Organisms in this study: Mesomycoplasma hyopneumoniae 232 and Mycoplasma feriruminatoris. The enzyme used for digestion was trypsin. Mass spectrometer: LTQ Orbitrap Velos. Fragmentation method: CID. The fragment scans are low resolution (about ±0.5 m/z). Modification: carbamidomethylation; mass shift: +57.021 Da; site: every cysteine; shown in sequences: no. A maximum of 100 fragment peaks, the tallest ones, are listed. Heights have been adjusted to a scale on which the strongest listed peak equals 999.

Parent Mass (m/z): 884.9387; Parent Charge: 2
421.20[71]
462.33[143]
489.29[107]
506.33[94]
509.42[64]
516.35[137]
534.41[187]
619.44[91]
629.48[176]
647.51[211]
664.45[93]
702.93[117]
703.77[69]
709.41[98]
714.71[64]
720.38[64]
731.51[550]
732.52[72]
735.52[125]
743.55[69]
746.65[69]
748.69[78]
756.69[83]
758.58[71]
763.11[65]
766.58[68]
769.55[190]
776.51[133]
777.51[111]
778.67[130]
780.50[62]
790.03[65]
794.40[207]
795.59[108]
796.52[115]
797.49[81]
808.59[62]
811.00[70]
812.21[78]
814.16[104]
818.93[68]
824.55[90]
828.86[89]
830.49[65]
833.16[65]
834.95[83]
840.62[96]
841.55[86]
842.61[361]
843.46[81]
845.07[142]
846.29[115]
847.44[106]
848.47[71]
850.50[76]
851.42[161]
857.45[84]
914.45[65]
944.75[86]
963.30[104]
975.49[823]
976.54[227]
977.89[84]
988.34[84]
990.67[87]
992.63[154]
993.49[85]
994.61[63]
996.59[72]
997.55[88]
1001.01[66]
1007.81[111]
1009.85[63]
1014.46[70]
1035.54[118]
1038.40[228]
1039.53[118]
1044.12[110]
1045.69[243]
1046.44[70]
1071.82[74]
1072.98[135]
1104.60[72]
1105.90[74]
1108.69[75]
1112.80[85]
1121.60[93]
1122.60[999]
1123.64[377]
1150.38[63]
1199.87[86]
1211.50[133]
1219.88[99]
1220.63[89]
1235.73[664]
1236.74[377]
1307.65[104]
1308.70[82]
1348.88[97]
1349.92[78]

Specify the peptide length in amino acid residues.
Length: 16 residues.

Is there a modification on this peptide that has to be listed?
Negative.

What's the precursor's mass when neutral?
A neutral mass of 1767.863 Da follows from (m/z − 1.00728) × 2.

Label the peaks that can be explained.
y4 (462.33), y7 (731.51), y9 (975.49), y10 (1122.60), y11 (1235.73), y12 (1348.88), y13^2 (748.69), b4 (421.20), b5 (534.41), b6 (647.51), b7 (794.40), b9 (1038.40), b12 (1307.65), y10-18 (1104.60), b6-18 (629.48), b7-18 (776.51), a5 (506.33), a6 (619.44), a7 (766.58), b5-18 or y5-17 (516.35), y7 M+1 (732.52), b7 M+1 (795.59), y9 M+1 (976.54), b9 M+1 (1039.53), y10 M+1 (1123.64), b12 M+1 (1308.70), y12 M+1 (1349.92)

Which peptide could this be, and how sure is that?
GSEFILFDEPTASLDK, probability 99%

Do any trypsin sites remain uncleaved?
No site was missed.

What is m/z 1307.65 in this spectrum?
m/z 1307.65 corresponds to b12, i.e. the first 12 residues (GSEFILFDEPTA), charge 1+.

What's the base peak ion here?
You are looking at y10 at m/z 1122.60, which corresponds to the last 10 residues (FDEPTASLDK), charge 1+.